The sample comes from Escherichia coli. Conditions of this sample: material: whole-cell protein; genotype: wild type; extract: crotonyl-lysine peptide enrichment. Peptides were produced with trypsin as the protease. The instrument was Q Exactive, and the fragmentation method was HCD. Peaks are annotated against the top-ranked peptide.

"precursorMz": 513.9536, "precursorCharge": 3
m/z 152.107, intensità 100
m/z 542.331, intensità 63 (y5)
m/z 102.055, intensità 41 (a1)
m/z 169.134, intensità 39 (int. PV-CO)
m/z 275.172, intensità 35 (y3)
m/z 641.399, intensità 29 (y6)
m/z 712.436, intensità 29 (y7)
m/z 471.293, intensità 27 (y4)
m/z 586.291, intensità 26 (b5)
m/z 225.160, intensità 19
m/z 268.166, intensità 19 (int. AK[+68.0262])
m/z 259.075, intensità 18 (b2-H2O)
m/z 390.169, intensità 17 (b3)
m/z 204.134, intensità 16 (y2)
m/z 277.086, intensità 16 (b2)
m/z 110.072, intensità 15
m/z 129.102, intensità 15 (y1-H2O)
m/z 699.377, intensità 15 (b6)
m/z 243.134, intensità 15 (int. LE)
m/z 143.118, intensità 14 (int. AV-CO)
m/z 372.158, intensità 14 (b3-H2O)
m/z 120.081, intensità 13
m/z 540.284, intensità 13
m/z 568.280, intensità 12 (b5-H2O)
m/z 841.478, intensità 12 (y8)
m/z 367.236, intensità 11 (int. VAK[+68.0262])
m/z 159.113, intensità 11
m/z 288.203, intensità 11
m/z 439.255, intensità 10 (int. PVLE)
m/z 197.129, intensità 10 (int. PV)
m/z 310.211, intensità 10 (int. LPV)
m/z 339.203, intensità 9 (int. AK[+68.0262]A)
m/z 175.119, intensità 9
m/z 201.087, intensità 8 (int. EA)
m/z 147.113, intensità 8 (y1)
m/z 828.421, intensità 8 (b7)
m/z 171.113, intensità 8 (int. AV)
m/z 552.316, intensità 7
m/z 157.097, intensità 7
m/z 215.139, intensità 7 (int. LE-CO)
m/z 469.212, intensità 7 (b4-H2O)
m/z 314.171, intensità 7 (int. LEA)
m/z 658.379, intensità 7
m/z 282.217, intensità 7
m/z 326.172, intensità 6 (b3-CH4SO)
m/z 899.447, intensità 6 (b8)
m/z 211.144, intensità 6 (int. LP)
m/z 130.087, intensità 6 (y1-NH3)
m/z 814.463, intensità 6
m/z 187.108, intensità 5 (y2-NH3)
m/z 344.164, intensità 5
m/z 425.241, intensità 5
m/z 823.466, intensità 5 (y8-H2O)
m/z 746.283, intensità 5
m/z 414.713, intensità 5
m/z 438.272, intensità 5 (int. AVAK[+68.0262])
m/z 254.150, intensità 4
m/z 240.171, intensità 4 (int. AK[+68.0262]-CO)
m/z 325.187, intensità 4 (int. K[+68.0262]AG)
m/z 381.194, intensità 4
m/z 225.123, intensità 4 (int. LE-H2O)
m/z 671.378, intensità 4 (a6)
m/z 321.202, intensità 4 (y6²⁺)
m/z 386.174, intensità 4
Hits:
1. EM[+15.9949]LPVLEAVAK[+68.0262]AGK - 0.90
Mods: oxidation on M2 and crotonylation on K11 | Theoretical neutral mass: 1538.8378 Da | Intensity explained: 71% | Bond coverage: 11 of 13 | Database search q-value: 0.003 | Source protein: Chaperonin GroEL (groEL, P0A6F7) | Organism: Escherichia coli | Measured neutral mass: 1538.839 Da